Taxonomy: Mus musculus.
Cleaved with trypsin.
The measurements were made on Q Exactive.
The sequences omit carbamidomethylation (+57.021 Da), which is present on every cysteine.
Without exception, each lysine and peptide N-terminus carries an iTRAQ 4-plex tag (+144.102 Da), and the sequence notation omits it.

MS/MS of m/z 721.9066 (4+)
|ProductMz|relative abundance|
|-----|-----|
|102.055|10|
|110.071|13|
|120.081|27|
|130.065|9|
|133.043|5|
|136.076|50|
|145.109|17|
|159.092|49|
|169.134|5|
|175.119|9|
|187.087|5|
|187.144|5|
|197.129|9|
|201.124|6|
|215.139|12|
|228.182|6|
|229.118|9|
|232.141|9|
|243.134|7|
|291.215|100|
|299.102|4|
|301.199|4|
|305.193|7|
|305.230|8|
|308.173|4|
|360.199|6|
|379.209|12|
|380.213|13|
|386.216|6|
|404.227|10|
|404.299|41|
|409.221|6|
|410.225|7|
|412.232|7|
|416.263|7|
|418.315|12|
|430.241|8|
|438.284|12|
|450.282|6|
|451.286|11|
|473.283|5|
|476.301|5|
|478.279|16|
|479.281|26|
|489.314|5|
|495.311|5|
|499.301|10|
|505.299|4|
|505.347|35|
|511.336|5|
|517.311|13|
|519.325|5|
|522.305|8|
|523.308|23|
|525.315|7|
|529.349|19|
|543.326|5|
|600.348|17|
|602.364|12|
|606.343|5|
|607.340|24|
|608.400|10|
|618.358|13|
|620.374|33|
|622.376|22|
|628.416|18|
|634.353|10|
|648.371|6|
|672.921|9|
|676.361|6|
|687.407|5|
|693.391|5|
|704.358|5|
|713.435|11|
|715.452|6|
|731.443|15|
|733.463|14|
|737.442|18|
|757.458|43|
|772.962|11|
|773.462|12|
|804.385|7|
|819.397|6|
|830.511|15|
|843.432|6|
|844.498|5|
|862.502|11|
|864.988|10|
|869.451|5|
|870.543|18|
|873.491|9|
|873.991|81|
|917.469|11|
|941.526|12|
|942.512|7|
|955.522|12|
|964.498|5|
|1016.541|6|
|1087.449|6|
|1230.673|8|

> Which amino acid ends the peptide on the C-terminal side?
Lysine, i.e. K.

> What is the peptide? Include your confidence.
GTTITLVLKEEASDYLELDTIK (prob. 99%)

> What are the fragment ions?
102.06: immonium E, 136.08: immonium Y, 145.11: tag ion, 187.14: int TI-CO, 197.13: int TI-H2O, 201.12: int LD-CO, 215.14: int TI, 229.12: int LD, 243.13: int LE, 291.22: y(1), 386.22: b(3)-H2O, 404.23: b(3), 404.30: y(2), 489.31: a(4), 499.30: b(4)-H2O, 505.35: y(3), 517.31: b(4), 600.35: b(5)-H2O, 602.36: y(4)-H2O, 608.40: b(9)++, 618.36: b(5), 620.37: y(4), 672.92: b(10)++, 713.44: b(6)-H2O, 715.45: y(5)-H2O, 731.44: b(6), 733.46: y(5), 737.44: b(11)++, 772.96: b(12)++, 773.46: b(12)++ M+1, 830.51: b(7), 844.50: y(6)-H2O, 862.50: y(6), 864.99: b(14)-H2O++, 873.99: b(14)++, 955.52: b(15)++

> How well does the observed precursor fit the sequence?
m/z (calc) = 721.9087; error = -2.9 ppm.

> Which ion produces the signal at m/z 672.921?
Peak m/z 672.921 -> b(10)++: the first 10 residues (GTTITLVLKE), charge 2+.